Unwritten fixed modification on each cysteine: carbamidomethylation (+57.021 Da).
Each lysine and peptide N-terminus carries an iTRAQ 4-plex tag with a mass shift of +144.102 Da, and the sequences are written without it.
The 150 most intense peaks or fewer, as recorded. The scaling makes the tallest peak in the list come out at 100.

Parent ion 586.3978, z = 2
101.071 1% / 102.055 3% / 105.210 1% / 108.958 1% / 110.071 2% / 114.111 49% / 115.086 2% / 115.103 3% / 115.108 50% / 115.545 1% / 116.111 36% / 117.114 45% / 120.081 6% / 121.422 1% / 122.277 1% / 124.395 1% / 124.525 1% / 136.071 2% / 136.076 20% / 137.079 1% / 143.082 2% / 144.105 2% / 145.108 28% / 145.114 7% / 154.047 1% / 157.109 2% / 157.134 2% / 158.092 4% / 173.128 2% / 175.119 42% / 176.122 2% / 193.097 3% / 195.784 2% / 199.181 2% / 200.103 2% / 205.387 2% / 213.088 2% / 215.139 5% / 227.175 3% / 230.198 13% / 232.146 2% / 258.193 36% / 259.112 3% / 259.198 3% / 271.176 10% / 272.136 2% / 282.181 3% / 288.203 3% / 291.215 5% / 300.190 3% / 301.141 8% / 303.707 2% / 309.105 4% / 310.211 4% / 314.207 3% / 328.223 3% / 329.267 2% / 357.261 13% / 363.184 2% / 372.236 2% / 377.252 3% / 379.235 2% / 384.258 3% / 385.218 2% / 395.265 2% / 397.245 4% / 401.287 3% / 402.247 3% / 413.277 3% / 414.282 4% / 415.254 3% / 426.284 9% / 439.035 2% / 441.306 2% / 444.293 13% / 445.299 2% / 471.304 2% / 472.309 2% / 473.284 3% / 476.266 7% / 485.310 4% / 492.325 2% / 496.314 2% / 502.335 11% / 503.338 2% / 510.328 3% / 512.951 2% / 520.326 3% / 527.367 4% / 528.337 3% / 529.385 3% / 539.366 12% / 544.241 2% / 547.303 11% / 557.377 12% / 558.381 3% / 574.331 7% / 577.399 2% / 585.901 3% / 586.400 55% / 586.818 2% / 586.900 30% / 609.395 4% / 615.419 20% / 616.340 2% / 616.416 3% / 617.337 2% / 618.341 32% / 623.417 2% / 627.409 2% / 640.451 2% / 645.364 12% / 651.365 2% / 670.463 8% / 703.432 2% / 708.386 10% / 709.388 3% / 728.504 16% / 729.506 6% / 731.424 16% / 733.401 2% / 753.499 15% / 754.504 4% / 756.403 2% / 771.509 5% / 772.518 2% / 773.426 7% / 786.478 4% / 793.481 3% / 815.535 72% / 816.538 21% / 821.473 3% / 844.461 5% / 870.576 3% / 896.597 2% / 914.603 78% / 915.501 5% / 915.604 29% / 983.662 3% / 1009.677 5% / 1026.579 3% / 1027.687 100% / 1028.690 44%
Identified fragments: y1+ +R at 175.119, y2+ +L at 288.203, y3+ +L at 401.287, y4+ +T at 502.335, y5+ +I at 615.419, y6+ +L at 728.504, y7+ +S at 815.535, y8+ +V at 914.603, b1+ +L at 258.193, b2+ +V at 357.261, b3+ +S at 444.293, b4+ +L at 557.377, b5+ +I at 670.463, b6+ +T at 771.509, y1-H2O+ at 157.109, y1-NH3+ at 158.092, y2-NH3+ at 271.176, y3-NH3+ at 384.258, y4-NH3+ at 485.310, y8-H2O+ at 896.597, b3-H2O+ at 426.284, b4-H2O+ at 539.366, b6-H2O+ at 753.499, a1+ at 230.198, a2+ at 329.267, a4+ at 529.385, precursor-H2O++ at 577.399, precursor++ at 586.400, int LI-CO at 199.181, int IT at 215.139, int LI at 227.175, int VSL-H2O at 282.181, int VSL at 300.190, int LIT-H2O at 310.211, int SLI at 314.207, int LIT at 328.223, int VSLI at 413.277, int SLIT at 415.254, int LITL at 441.306, cleaved tag at 145.108, tag reporter at 114.111, tag reporter at 115.103, tag reporter at 115.108, tag reporter at 116.111, tag reporter at 117.114, y1+ isotope at 176.122, b1+ isotope at 259.198, b3+ isotope at 445.299, y4+ isotope at 503.338, b4+ isotope at 558.381, precursor++ isotope at 586.900, y6+ isotope at 729.506, b6-H2O+ isotope at 754.504, b6+ isotope at 772.518, y7+ isotope at 816.538, y8+ isotope at 915.604
First choice: LVSLITLLR
Chance of being right: 99%
Next best: none in contention
PTMs: only the fixed ones
Theoretical neutral mass: 1170.7822 Da
Precursor error: -1.0 ppm
Matched intensity: 64%
Backbone bonds with an ion: 8 of 8
Protein match: Sorting nexin-14 (Snx14, Q8BHY8)
Location: 862-870
Measured neutral mass: 1170.781 Da
Order taken from the database: none

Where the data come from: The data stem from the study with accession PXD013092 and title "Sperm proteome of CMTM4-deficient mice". The analysed material came from Mus musculus. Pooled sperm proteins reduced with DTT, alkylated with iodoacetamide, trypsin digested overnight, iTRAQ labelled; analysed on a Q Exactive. Sample conditions: material: sperm; itraq mix: Cmtm4 knockout and wild type. The protein sample was treated with trypsin for digestion. Spectrometer: Q Exactive.